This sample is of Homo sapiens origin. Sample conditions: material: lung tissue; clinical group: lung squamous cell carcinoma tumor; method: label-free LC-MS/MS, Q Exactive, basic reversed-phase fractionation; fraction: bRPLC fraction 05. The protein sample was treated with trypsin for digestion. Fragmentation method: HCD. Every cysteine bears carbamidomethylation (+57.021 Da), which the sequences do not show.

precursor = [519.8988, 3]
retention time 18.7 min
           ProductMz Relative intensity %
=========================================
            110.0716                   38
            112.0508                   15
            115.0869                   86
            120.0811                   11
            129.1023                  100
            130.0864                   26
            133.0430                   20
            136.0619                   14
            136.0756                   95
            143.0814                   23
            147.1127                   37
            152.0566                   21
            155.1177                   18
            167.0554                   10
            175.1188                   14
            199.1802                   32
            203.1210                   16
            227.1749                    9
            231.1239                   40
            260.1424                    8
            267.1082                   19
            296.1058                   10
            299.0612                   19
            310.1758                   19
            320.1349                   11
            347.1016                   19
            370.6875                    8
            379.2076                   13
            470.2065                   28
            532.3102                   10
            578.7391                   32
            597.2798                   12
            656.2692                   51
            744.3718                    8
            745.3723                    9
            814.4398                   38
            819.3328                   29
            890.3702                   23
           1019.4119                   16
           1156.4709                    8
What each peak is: 147.11 (y1 +K), 310.18 (y2 +Y), 470.21 (y3 +C), 656.27 (y5 +GE), 819.33 (y6 +Y), 890.37 (y7 +A), 1019.41 (y8 +E), 1156.47 (y9 +H), 578.74 (y9++), 143.08 (b1 +[Carbamyl]-V), 129.10 (y1-H2O), 130.09 (y1-NH3), 115.09 (a1), 260.14 (int(MK)), 267.11 (int(HE)), 347.10 (int(GEC)), 110.07 (immonium H), 133.04 (immonium C(cam)), 136.08 (immonium Y)
Sequence: [Carbamyl]-VMKHEAYGECYK 99%
Modifications: carbamylation on the N-terminus
Molecular formula: C67H100N18O21S2
Theoretical neutral mass: 1556.6752 Da
Precursor neutral mass: 1556.675 Da
Order not shown by the fragments: M2-K3, G8-E9